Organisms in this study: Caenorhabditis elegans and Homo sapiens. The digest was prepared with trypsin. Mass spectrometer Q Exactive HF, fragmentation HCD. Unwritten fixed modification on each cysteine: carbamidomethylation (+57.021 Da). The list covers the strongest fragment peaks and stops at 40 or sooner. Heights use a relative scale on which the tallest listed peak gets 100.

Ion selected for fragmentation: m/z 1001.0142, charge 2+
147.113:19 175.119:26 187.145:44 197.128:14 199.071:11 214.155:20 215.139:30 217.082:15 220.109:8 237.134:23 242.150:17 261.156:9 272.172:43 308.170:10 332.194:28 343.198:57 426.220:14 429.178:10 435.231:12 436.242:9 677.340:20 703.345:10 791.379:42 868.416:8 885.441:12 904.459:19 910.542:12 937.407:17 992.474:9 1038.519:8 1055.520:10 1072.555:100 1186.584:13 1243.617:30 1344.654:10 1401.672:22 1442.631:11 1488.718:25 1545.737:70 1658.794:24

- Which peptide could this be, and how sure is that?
  TLQIGSGTGNPAINNQYPR [99%]

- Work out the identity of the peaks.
  y1 (175.119), a2 (187.145), b2-H2O (197.128), internal LQ-CO (214.155), b2 (215.139), internal LQ (242.150), y2 (272.172), b3 (343.198), y3 (435.231), y5 (677.340), y6 (791.379), y17-NH3++ (885.441), y7 (904.459), y9-NH3 (1055.520), y9 (1072.555), y10 (1186.584), y11 (1243.617), y12 (1344.654), y13 (1401.672), y14 (1488.718), y15 (1545.737)

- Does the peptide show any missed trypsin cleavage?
  There are none.